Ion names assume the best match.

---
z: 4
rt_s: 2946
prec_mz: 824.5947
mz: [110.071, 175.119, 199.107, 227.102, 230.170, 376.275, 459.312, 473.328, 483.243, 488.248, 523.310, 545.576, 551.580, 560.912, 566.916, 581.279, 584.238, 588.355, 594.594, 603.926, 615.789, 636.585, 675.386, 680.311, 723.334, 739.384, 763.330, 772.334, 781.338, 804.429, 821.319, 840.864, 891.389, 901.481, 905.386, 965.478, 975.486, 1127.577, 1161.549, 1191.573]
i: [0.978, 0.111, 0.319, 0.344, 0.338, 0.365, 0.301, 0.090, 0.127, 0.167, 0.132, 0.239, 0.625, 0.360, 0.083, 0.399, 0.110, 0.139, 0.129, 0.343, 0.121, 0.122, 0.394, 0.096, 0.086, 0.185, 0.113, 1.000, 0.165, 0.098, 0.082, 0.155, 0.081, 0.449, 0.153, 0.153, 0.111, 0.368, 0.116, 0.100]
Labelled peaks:
m/z 110.071: imm. H
m/z 230.170: cleaved tag
m/z 376.275: y1
m/z 459.312: y2-CH4SO
m/z 483.243: y6²⁺
m/z 488.248: b6²⁺
m/z 523.310: y2
m/z 581.279: b8²⁺
m/z 588.355: y3-CH4SO
m/z 615.789: b9-H3PO4²⁺
m/z 675.386: y4-CH4SO
m/z 680.311: b10-H3PO4²⁺
m/z 739.384: y4
m/z 804.429: y5-CH4SO
m/z 821.319: b12-H3PO4²⁺
m/z 901.481: y6-CH4SO
m/z 965.478: y6
m/z 975.486: b6
m/z 1127.577: y8-CH4SO
m/z 1161.549: b8
m/z 1191.573: y8
Putative IDs: {"(+229.16)-RC(+57.02)QTAEADS(+79.97)ES(+79.97)DHEVPEPESEM(+15.99)K(+229.16)": "90%"}
Monoisotopic mass: 3294.3501 Da | Mass error: -0.1 ppm | Intensity explained: 53% | Bond coverage: 7 of 22 | Protein match: Condensin complex subunit 3 (NCAPG, Q9BPX3) | Position in protein: 965-987 | Taxon: Homo sapiens | Residues the ladder does not order: R1-E6, A7-D8, S9-V15, P16-E17, P18-E19, S20-E21

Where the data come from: Origin (species): Homo sapiens. Conditions of this sample: material: biliary tract cancer cells; strain: KKU-100; time: 15 min; extract: Fe(III)-IMAC phosphopeptide enrichment. Proteins were proteolysed with trypsin. Recorded on Q Exactive.